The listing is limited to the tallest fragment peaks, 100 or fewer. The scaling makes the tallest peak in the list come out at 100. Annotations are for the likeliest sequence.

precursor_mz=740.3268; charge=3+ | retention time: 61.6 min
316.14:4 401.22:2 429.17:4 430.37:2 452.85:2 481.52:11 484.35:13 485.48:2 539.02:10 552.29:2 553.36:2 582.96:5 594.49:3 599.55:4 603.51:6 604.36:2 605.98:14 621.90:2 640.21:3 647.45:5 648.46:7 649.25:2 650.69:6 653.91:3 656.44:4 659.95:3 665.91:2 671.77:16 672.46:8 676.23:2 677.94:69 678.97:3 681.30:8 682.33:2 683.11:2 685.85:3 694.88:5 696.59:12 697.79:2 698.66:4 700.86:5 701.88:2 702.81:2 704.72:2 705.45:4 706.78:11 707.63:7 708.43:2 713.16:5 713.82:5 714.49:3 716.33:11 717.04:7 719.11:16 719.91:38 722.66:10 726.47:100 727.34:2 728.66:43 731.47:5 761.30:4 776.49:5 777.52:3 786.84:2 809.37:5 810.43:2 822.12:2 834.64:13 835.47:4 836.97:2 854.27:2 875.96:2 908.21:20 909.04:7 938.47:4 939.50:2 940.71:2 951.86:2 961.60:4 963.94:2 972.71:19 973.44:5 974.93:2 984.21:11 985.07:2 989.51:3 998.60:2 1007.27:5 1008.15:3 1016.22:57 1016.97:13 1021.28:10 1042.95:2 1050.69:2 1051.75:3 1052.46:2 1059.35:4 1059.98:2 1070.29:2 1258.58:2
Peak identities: 484.35 is y4, 647.45 is y5, 776.49 is y6, 961.60 is y8, 481.52 is y8²⁺, 539.02 is y9²⁺, 603.51 is y10²⁺, 696.59 is y11²⁺, 834.64 is y13²⁺, 605.98 is y14³⁺, 972.71 is y15²⁺, 1016.22 is y16²⁺, 677.94 is y16³⁺, 706.78 is y17³⁺, 552.29 is b5, 722.66 is b12²⁺, 485.48 is y4 13C, 777.52 is y6 13C
First choice: TSSEM[Oxidation]M[Oxidation]EWEDGKEYPVIR
Assignment confidence: 0.99
PTMs: oxidation on M5 and oxidation on M6 | Molecular formula: C94H143N23O35S2 | Theoretical neutral mass: 2217.9558 Da | Precursor error: +1.2 ppm | Explained intensity: 34% | Bond coverage: 12 of 17 | Taxon: Staphylococcus aureus | Order not shown by the fragments: M6-E7, G11-K12, P15-R18

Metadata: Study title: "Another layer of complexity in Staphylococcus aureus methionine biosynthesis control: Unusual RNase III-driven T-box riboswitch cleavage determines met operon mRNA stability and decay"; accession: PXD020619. Sample species: Staphylococcus aureus subsp. aureus str. Newman. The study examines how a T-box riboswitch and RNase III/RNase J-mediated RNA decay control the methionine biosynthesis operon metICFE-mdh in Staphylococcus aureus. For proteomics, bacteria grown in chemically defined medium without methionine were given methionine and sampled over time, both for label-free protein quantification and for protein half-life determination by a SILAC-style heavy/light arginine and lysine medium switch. Sample details: strain: Newman; material: cells; medium: chemically defined medium without methionine; treatment: methionine addition after methionine deprivation; dose: 10 mM methionine; time: 60 min after methionine addition; method: Orbitrap Elite, label-free. Protease for the digest: trypsin. Fragmentation mode: CID. Fragment masses are of low resolution, good to about 0.5 m/z.